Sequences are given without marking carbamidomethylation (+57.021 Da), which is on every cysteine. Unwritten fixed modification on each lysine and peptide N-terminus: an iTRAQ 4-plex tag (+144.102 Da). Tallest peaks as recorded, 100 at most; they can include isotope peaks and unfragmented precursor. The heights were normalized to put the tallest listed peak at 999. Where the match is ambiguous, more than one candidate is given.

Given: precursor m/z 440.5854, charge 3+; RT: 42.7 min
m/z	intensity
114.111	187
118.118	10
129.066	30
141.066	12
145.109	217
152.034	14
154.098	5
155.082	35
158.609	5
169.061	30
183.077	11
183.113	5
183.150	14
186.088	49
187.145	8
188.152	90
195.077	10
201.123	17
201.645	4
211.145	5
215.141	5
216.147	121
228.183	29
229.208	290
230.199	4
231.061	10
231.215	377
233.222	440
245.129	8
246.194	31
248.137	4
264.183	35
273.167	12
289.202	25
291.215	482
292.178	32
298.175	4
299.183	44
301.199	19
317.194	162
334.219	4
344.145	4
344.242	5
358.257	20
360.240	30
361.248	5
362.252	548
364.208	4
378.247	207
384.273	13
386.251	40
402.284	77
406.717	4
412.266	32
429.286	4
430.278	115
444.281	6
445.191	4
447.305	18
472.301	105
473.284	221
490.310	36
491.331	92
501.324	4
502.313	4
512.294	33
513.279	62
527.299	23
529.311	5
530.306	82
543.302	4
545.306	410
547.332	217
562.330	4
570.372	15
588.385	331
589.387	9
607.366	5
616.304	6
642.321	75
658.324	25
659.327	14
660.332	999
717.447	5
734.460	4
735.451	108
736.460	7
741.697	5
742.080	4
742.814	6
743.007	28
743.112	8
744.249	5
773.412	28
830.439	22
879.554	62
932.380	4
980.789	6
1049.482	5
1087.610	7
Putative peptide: ATLDDLGQAK - 0.99
Modified residues: only the fixed ones
Calculated mass: 1318.7336 Da
Cleavages seen: 9 of 9
Measured neutral mass: 1318.734 Da
Order not shown by the fragments: none
Fragment matches:
ion	m/z
y(1)	291.215
y(2)	362.252
y(3)	490.310
y(4)	547.332
b(1)	216.147
b(2)	317.194
b(3)	430.278
b(4)	545.306
b(5)	660.332
b(6)	773.412
b(7)	830.439
y(2)-H2O	344.242
y(3)-H2O	472.301
y(3)-NH3	473.284
y(4)-NH3	530.306
b(2)-H2O	299.183
b(3)-H2O	412.266
b(4)-H2O	527.299
b(5)-H2O	642.321
a(1)	188.152
a(2)	289.202
a(3)	402.284
GQ internal	186.088
TL-CO internal	187.145
TL internal	215.141
DD internal	231.061
LDD internal	344.145
TLDD internal	445.191
cleaved tag	145.109
reporter	114.111

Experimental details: Sample origin: Neisseria gonorrhoeae. Conditions of this sample: material: cells; medium: GC agar; time: 20 h growth; extract: whole-cell lysate, tryptic peptides; itraq channels: reference strain ATCC 49226 (114) and three cephalosporin-resistant clinical isolates (115, 116, 117). Digestion of the proteins employed trypsin. Instrument of acquisition: Q Exactive.